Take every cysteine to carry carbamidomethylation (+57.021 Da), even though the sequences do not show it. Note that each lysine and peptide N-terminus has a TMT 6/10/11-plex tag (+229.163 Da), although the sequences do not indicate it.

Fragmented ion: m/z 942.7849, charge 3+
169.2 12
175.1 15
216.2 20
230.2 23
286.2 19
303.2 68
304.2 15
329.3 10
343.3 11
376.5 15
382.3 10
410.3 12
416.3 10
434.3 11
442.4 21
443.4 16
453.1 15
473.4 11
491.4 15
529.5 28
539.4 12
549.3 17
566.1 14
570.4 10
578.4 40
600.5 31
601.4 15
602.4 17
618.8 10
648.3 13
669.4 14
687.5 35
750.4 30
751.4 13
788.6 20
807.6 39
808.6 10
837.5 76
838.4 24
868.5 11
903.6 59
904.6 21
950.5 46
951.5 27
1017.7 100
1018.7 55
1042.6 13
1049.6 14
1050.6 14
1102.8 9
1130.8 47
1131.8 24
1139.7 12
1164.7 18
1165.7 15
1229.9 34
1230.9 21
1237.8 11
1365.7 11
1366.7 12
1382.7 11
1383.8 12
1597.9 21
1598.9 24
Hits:
1) LVSASTDNIVSQW[+31.9898]DVLSGDCDQR, 0.90
Mods: dioxidation on W13
Calculated monoisotopic mass: 2825.3341 Da
Intensity explained: 69%
Bond coverage: 18 of 22
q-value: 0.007
Measured neutral mass: 2825.333 Da
Order taken from the database: S11-Q12, G18-D19, C20-D21, Q22-R23
Fragment assignments: 1017.7 -> b8; 837.5 -> y7; 303.2 -> y2; 903.6 -> b7; 1018.7 -> b8 13C; 1130.8 -> b9; 950.5 -> y8; 578.4 -> y4; 687.5 -> b5; 1229.9 -> b10; 600.5 -> b4; 750.4 -> y6; 529.5 -> b3; 951.5 -> y8 13C; 1131.8 -> b9 13C; 1598.9 -> y13 13C; 838.4 -> y7 13C; 1230.9 -> b10 13C; 904.6 -> b7 13C; 442.4 -> b2; 1597.9 -> y13; 788.6 -> b6; 286.2 -> y2-NH3; 1164.7 -> y10; 601.4 -> b4 13C; 1165.7 -> y10 13C; 566.1 -> b9++; 1049.6 -> y9; 751.4 -> y6 13C; 1365.7 -> y11-NH3; 1382.7 -> y11; 343.3 -> b1

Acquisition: Material from Homo sapiens was analysed. For digestion, trypsin was used. Spectra from Orbitrap Fusion, fragmentation method HCD. Fragment m/z values are accurate only to about 0.5.